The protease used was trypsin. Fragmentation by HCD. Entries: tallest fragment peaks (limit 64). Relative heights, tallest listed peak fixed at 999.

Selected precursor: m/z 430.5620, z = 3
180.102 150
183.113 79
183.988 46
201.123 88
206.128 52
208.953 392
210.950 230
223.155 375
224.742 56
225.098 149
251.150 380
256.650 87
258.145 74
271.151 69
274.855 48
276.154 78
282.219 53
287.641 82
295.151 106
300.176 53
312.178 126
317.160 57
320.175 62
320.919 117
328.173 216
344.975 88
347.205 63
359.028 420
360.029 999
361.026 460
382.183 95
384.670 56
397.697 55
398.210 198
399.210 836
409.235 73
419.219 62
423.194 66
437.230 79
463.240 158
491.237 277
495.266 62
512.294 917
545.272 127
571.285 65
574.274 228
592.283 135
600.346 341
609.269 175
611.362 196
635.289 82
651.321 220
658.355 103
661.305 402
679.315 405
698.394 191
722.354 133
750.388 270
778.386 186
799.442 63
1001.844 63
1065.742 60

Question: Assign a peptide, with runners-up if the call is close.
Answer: RNGYTSVISHR
Certainty: 99%

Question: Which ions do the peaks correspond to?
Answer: [(183.113, "IS-H2O internal"), (201.123, "IS internal"), (225.098, "SH internal"), (256.650, "y4++"), (271.151, "b2"), (287.641, "b5-H2O++"), (295.151, "y2-NH3"), (300.176, "a3"), (312.178, "y2"), (328.173, "b3"), (382.183, "y3-NH3"), (399.210, "y3"), (437.230, "b8-H2O++"), (463.240, "a4"), (491.237, "b4"), (495.266, "y4-NH3"), (512.294, "y4"), (574.274, "b5-H2O"), (592.283, "b5"), (611.362, "y5"), (651.321, "a6"), (661.305, "b6-H2O"), (679.315, "b6"), (698.394, "y6"), (750.388, "a7"), (778.386, "b7"), (799.442, "y7")]

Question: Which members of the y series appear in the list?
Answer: y2, y3, y4, y5, y6 and y7.

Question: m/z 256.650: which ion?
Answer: At m/z 256.650 the ion is y4++, which denotes the last 4 residues (ISHR), charge 2+.